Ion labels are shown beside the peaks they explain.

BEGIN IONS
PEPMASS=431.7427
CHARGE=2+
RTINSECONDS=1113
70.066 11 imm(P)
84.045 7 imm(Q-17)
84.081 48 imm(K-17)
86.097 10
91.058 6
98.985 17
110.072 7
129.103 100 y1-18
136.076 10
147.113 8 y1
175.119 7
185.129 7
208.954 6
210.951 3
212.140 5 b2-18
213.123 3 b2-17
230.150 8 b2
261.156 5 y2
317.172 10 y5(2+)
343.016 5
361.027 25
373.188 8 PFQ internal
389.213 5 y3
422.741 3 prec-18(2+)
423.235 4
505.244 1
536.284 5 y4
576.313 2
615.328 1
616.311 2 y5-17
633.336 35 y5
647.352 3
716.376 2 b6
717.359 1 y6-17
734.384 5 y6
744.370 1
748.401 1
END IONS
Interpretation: KTPFQNK [near certain]
Modified residues: none | Formula: C39H63N11O11 | Calculated mass: 861.4709 Da | Cleavages seen: 6 of 6 | Species: Mus musculus | Order taken from the database: none

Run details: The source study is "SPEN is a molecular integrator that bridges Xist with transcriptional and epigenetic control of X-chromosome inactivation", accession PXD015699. The sample was sourced from Mus musculus. Recorded for this sample: material: nuclear extract; extract: GFP-trap immunoprecipitate. Proteolysis: trypsin. Setup: Q Exactive HF-X, HCD.